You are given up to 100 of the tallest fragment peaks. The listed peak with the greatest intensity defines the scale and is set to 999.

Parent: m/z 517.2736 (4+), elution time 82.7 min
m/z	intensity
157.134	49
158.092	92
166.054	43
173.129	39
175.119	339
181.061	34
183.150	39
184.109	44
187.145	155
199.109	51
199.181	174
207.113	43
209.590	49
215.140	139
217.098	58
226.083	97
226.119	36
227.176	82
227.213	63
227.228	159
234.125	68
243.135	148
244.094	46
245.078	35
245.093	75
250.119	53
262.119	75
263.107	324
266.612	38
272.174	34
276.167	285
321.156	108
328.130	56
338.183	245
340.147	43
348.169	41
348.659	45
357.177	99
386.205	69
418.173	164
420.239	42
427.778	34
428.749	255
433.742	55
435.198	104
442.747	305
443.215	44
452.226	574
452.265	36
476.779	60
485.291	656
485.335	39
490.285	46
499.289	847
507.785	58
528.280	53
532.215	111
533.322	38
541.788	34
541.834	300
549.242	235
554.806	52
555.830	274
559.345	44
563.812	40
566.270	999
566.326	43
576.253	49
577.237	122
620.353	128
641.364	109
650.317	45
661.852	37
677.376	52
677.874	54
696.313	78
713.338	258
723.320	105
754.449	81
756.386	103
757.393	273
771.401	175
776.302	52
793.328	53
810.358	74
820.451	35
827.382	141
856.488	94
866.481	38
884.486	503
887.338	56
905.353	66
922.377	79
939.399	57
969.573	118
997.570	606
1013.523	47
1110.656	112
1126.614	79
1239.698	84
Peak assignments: 175.119 [y1] | 338.183 [y2] | 452.226 [y3] | 566.270 [y4] | 713.338 [y5] | 357.177 [y5^2+] | 827.382 [y6] | 771.401 [b6] | 386.205 [b6^2+] | 884.486 [b7] | 442.747 [b7^2+] | 997.570 [b8] | 499.289 [b8^2+] | 1110.656 [b9] | 555.830 [b9^2+] | 1239.698 [b10] | 620.353 [b10^2+] | 677.376 [b11^2+] | 158.092 [y1-NH3] | 321.156 [y2-NH3] | 435.198 [y3-NH3] | 549.242 [y4-NH3] | 696.313 [y5-NH3] | 348.659 [y5-NH3^2+] | 810.358 [y6-NH3] | 939.399 [y7-NH3] | 226.119 [b2-H2O] | 866.481 [b7-H2O] | 433.742 [b7-H2O^2+] | 490.285 [b8-H2O^2+] | 856.488 [a7] | 969.573 [a8] | 199.181 [int LL-CO] | 215.140 [int EL-CO] | 226.083 [int EN-H2O] | 227.176 [int LL] | 234.125 [int NF-CO] | 243.135 [int EL] | 244.094 [int EN] | 262.119 [int NF] | 528.280 [int LREE] | 677.874 [b11^2+ M+1]
Ranked matches: {"DKLREELLLENFNNYR": 0.99}
Modified residues: none
Molecular formula: C91H144N26O29
Monoisotopic mass: 2065.0593 Da
Precursor mass error: +2.9 ppm
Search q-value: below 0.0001
Source protein: Myosin-11a isoform X1 (myh11a, A0A8M9QFE6)
Position in protein: 300-315
Protein's organism: Danio rerio
Neutral mass: 2065.065 Da
Order not fixed by the main ion series: D1-E6

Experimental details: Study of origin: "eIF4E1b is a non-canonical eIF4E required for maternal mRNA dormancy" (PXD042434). The sample analysed here came from Danio rerio. Enzyme used for proteolysis: trypsin. MS/MS fragmentation: HCD.